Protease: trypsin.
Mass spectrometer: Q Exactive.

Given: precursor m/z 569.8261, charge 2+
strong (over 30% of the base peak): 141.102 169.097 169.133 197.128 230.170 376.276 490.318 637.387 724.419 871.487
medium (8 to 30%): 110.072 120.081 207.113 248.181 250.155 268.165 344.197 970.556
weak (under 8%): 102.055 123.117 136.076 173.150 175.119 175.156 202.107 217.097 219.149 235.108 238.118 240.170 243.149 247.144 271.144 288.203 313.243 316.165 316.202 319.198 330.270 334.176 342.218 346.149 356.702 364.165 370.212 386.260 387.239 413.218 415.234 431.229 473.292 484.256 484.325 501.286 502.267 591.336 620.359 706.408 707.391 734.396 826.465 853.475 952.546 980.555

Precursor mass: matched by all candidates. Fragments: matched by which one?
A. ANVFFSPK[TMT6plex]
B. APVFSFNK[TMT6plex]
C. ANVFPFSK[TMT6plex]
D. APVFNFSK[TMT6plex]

B
How many b and y ions match? 1 for A, 10 for B, 1 for C and 7 for D.

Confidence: 0.99
Marked peaks:
  120.081 imm F
  141.102 a2
  169.097 b2
  169.133 int(PV-CO)
  197.128 int(PV)
  207.113 int(FS-CO)
  217.097 int(FS-H2O)
  219.149 int(VF-CO)
  230.170 tag ion
  235.108 int(FS)
  240.170 a3
  247.144 int(VF)
  250.155 b3-H2O
  268.165 b3
  316.165 int(VFS-H2O)
  334.176 int(VFS)
  344.197 int(PVF)
  376.276 y1
  387.239 a4
  415.234 b4
  431.229 int(PVFS)
  473.292 y2-NH3
  484.256 b5-H2O
  490.318 y2
  502.267 b5
  620.359 y3-NH3
  637.387 y3
  706.408 y4-H2O
  707.391 y4-NH3
  724.419 y4
  853.475 y5-H2O
  871.487 y5
  952.546 y6-H2O
  970.556 y6